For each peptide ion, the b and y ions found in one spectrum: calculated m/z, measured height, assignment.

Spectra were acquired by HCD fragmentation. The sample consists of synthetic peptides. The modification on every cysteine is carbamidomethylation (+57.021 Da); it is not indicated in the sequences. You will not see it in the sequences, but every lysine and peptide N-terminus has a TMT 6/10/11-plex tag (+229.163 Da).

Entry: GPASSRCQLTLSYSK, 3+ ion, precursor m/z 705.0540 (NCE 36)
```
m/z:287.192; relInt:0.41; label:b1
m/z:376.276; relInt:0.95; label:y1
m/z:393.227; relInt:0.37; label:b6++
m/z:455.282; relInt:0.17; label:b3
m/z:463.308; relInt:0.73; label:y2
m/z:473.242; relInt:0.12; label:b7++
m/z:537.272; relInt:0.15; label:b8++
m/z:542.314; relInt:0.17; label:b4
m/z:593.814; relInt:0.12; label:b9++
m/z:626.371; relInt:0.63; label:y3
m/z:629.346; relInt:0.20; label:b5
m/z:644.337; relInt:0.41; label:b10++
m/z:700.880; relInt:0.39; label:b11++
m/z:713.403; relInt:1.00; label:y4
m/z:744.396; relInt:0.41; label:b12++
m/z:786.424; relInt:0.12; label:y11++
m/z:825.927; relInt:0.10; label:b13++
m/z:826.487; relInt:0.66; label:y5
m/z:829.940; relInt:0.12; label:y12++
m/z:869.443; relInt:0.24; label:b14++
m/z:913.985; relInt:0.63; label:y14++
m/z:927.535; relInt:0.66; label:y6
m/z:1040.619; relInt:0.29; label:y7
m/z:1287.668; relInt:0.10; label:b10
m/z:1328.708; relInt:0.20; label:y9
```

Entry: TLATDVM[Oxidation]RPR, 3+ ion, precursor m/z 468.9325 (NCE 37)
```
m/z:175.119; relInt:0.34; label:y1
m/z:214.640; relInt:0.06; label:y3++
m/z:272.172; relInt:0.28; label:y2
m/z:331.218; relInt:0.25; label:b1
m/z:337.692; relInt:0.18; label:y5++
m/z:444.302; relInt:0.48; label:b2
m/z:515.339; relInt:0.48; label:b3
m/z:575.308; relInt:0.02; label:y4
m/z:616.387; relInt:0.14; label:b4
m/z:731.414; relInt:1.00; label:b5
m/z:830.482; relInt:0.05; label:b6
```

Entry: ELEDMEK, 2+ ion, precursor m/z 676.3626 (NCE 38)
```
m/z:359.213; relInt:0.76; label:b1
m/z:376.276; relInt:0.79; label:y1
m/z:472.297; relInt:0.29; label:b2
m/z:505.318; relInt:0.54; label:y2
m/z:601.339; relInt:0.35; label:b3
m/z:636.359; relInt:0.71; label:y3
m/z:716.366; relInt:1.00; label:b4
m/z:751.386; relInt:0.25; label:y4
m/z:847.407; relInt:0.15; label:b5
m/z:880.428; relInt:0.21; label:y5
m/z:976.449; relInt:0.20; label:b6
m/z:993.512; relInt:0.26; label:y6
```

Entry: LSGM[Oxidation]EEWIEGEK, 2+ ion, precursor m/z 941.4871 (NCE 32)
```
m/z:343.254; relInt:0.69; label:b1
m/z:376.276; relInt:0.73; label:y1
m/z:430.286; relInt:0.31; label:b2
m/z:487.308; relInt:0.19; label:b3
m/z:505.318; relInt:0.15; label:y2
m/z:562.340; relInt:1.00; label:y3
m/z:634.343; relInt:0.08; label:b4
m/z:691.382; relInt:0.62; label:y4
m/z:763.386; relInt:0.12; label:b5
m/z:804.466; relInt:0.38; label:y5
m/z:892.428; relInt:0.19; label:b6
m/z:990.546; relInt:0.42; label:y6
m/z:1078.508; relInt:0.15; label:b7
m/z:1119.588; relInt:0.19; label:y7
m/z:1191.592; relInt:0.08; label:b8
m/z:1248.631; relInt:0.15; label:y8
m/z:1320.634; relInt:0.12; label:b9
m/z:1506.698; relInt:0.04; label:b11
m/z:1539.720; relInt:0.08; label:y11
```

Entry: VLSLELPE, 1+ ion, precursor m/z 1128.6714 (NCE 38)
```
m/z:245.113; relInt:0.11; label:y2
m/z:329.239; relInt:0.59; label:b1
m/z:442.323; relInt:0.39; label:b2
m/z:529.355; relInt:0.70; label:b3
m/z:642.439; relInt:0.40; label:b4
m/z:771.481; relInt:1.00; label:b5
m/z:884.565; relInt:0.14; label:b6
```